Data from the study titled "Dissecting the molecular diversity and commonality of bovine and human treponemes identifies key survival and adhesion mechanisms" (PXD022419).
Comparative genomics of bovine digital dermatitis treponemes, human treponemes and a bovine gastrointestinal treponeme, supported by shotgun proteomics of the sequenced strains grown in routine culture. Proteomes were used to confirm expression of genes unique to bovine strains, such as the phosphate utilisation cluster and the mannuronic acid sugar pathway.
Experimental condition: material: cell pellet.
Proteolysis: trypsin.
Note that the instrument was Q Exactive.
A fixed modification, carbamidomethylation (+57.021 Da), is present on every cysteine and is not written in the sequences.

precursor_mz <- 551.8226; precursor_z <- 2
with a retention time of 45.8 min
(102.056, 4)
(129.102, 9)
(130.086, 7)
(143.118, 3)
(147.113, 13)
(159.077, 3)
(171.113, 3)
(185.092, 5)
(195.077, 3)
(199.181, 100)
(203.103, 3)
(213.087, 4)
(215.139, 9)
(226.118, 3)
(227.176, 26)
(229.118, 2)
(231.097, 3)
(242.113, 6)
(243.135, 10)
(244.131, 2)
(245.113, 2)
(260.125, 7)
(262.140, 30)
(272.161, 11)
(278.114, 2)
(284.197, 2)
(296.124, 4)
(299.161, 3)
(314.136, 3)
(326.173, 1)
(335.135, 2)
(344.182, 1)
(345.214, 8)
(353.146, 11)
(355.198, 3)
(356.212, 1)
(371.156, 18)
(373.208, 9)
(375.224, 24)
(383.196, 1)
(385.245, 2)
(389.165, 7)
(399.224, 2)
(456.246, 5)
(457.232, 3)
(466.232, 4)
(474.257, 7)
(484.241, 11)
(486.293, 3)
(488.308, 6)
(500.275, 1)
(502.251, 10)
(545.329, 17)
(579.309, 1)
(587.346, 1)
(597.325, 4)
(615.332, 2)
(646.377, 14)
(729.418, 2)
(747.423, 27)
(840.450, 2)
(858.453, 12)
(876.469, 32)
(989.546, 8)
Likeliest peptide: LLETTGLIDK - very strong, 99%
PTMs: none; Formula: C49H87N11O17; Theoretical neutral mass: 1101.6281 Da; Cleavages seen: 9 of 9; Observed mass: 1101.631 Da; Order taken from the database: none
Matched peaks:
| m/z | ion |
|---|---|
| 102.056 | Imm-E |
| 129.102 | y1-H2O |
| 130.086 | y1-NH3 |
| 143.118 | int(GL-CO) |
| 147.113 | y1 |
| 159.077 | int(TG) |
| 171.113 | int(GL) |
| 185.092 | int(TT-H2O) |
| 199.181 | a2 |
| 203.103 | int(TT) |
| 213.087 | int(ET-H2O) |
| 215.139 | int(LE-CO) |
| 227.176 | b2 |
| 229.118 | int(ID) |
| 231.097 | int(ET) |
| 242.113 | int(TTG-H2O) |
| 243.135 | int(LE) |
| 244.131 | y2-H2O |
| 245.113 | y2-NH3 |
| 260.125 | int(TTG) |
| 262.140 | y2 |
| 272.161 | int(TGL) |
| 284.197 | int(GLI) |
| 326.173 | int(LET-H2O) |
| 344.182 | int(LET) |
| 373.208 | int(TTGL) |
| 375.224 | y3 |
| 385.245 | int(TGLI) |
| 389.165 | int(ETTG) |
| 399.224 | int(GLID) |
| 488.308 | y4 |
| 545.329 | y5 |
| 597.325 | b6-H2O |
| 615.332 | b6 |
| 646.377 | y6 |
| 729.418 | y7-H2O |
| 747.423 | y7 |
| 858.453 | y8-H2O |
| 876.469 | y8 |
| 989.546 | y9 |